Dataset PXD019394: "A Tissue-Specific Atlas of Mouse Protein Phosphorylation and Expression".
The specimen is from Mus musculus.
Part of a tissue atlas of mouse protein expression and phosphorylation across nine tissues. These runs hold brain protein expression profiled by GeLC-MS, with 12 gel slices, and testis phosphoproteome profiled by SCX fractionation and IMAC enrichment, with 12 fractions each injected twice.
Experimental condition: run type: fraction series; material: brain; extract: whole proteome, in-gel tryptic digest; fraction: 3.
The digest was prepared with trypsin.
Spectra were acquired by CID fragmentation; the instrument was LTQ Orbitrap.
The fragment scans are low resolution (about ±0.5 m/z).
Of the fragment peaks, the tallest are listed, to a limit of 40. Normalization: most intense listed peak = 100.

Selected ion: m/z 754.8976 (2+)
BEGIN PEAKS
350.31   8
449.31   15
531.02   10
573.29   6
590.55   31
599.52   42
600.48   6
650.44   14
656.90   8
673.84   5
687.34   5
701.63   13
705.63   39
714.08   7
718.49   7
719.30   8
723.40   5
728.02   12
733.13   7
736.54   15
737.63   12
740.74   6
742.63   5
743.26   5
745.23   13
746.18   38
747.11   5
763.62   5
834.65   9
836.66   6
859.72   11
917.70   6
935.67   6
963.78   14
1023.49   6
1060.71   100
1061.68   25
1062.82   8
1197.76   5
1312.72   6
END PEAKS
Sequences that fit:
#1 VPDHPEALSFQIR | 99%
Mods: none
Mass error: +1.5 ppm
Intensity explained: 69%
Bond coverage: 8 of 12
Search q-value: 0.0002
Organism: Mus musculus
Order taken from the database: S9-R13
Identified fragments: y5 650.44, y6 763.62, y7 834.65, y8 963.78, y9 1060.71, y9^2 531.02, y10 1197.76, y10^2 599.52, y11 1312.72, y11^2 656.90, y12^2 705.63, b4 449.31, b8 859.72, y10-H2O^2 590.55, a7 718.49, precursor-H2O^2 746.18, y9 iso1 1061.68